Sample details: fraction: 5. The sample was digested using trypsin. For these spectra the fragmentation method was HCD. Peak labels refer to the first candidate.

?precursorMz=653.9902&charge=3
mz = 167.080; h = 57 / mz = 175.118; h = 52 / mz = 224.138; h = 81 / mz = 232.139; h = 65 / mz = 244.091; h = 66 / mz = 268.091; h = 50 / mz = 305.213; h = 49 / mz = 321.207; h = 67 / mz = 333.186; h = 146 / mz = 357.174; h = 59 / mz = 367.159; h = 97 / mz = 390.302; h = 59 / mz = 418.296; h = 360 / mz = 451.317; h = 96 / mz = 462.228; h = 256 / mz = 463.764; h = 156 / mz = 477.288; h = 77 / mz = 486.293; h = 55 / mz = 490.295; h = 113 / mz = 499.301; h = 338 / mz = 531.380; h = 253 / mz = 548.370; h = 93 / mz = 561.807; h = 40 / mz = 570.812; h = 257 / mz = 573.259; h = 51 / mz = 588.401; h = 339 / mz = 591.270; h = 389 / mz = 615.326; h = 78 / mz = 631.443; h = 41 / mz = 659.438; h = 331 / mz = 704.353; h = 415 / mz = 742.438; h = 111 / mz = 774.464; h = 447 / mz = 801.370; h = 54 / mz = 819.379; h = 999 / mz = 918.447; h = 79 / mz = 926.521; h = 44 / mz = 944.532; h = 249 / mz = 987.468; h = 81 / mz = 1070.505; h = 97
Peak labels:
mz,ion
175.118,y1
232.139,y2
333.186,y3
462.228,y4
591.270,y5
704.353,y6
819.379,y7
918.447,y8
418.296,b1
531.380,b2
588.401,b3
659.438,b4
774.464,b5
573.259,y5-H2O
801.370,y7-H2O
987.468,y9-H3PO4
944.532,b7-H3PO4
390.302,a1
631.443,a4
244.091,internal GAD
357.174,internal LGAD
305.213,cleaved tag
Suggested sequence: (+304.21)-ILGADTS(+79.97)VDLEETGR [0.90]; else (+304.21)-ILGADT(+79.97)SVDLEETGR [0.05]
Modified residues: a TMTpro tag on the N-terminus and phosphorylation on S7 | Explained intensity: 72% | Cleavages seen: 13 of 14 | Precursor neutral mass: 1958.949 Da | Order not shown by the fragments: T6-S7